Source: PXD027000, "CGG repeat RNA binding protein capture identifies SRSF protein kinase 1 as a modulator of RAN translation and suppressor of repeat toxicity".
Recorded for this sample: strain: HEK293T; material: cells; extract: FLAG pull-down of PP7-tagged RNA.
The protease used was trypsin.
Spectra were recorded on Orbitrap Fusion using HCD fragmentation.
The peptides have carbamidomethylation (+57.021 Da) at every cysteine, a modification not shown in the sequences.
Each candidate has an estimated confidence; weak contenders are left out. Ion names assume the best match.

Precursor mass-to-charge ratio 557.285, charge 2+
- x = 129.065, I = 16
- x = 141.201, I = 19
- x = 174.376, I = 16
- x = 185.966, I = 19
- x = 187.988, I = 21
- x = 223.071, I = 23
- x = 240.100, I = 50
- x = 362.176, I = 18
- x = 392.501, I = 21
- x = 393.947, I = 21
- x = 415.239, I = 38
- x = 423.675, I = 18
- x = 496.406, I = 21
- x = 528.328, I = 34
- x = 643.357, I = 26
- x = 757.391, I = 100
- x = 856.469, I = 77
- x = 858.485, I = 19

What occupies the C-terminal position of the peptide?
R, arginine.

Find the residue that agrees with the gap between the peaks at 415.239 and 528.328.
Between the peaks lies a gap of 113.089, matching leucine or isoleucine (L/I), for which the residue mass is 113.084.

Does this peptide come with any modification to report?
Yes, as follows: a heavy SILAC label on R9.

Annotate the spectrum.
y3 +FSR[+6.0201] = 415.239, y4 +L = 528.328, y5 +D = 643.357, y7 +VN = 856.469, b2-H2O = 240.100

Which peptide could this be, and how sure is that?
EQVNDLFSR[+6.0201]
Match confidence: confident, 99%
Close rivals: -

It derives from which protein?
General transcription factor II-I repeat domain-containing protein 2A (GTF2IRD2, Q86UP8), residues 334 to 342; the same sequence is also encoded elsewhere (other genes: 2).

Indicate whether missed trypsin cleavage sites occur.
Missed cleavages: none.

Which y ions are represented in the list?
y3, y4, y5 and y7.